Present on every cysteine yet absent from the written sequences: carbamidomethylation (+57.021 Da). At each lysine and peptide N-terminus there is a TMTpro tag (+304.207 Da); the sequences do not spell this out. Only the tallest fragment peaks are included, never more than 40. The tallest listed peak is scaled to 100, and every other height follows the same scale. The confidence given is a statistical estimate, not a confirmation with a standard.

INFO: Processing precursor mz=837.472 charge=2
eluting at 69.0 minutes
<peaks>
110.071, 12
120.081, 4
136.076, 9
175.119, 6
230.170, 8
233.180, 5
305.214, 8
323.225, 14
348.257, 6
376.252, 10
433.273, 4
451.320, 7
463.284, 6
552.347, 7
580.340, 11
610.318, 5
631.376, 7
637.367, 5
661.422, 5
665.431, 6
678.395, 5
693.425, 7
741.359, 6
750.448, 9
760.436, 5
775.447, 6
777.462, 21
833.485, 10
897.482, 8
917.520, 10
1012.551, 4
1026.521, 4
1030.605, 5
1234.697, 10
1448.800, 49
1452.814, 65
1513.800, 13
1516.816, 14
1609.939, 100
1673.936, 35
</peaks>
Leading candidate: AGFIGM[Oxidation]PPPTLPR
Reliability: high, 99%
Other candidates: none found
Modifications: oxidation on M6; Calculated monoisotopic mass: 1672.9295 Da; Matched intensity: 34%; Protein: Rho guanine nucleotide exchange factor 2 (Arhgef2, Q5FVC2); Species: Rattus norvegicus; Order taken from the database: P7-P12
Labelled peaks: 120.081 (imm. F) | 175.119 (y1) | 305.214 (intact tag) | 348.257 (a1) | 376.252 (b1) | 433.273 (b2) | 552.347 (a3) | 580.340 (b3) | 665.431 (a4) | 693.425 (b4) | 750.448 (b5) | 760.436 (y7-17) | 777.462 (y7) | 833.485 (b6-64) | 897.482 (b6) | 917.520 (y9-64) | 1030.605 (y10-64) | 1234.697 (y12-64) | 1673.936 (prec)

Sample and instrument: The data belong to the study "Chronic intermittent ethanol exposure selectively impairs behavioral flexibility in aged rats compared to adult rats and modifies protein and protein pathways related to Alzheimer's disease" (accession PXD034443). The sample under study is from Rattus norvegicus. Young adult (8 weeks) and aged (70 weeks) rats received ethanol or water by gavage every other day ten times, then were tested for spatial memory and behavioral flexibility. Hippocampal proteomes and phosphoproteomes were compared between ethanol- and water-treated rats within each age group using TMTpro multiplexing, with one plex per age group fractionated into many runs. Proteins were subjected to digestion with trypsin. Spectrometer: Q Exactive HF.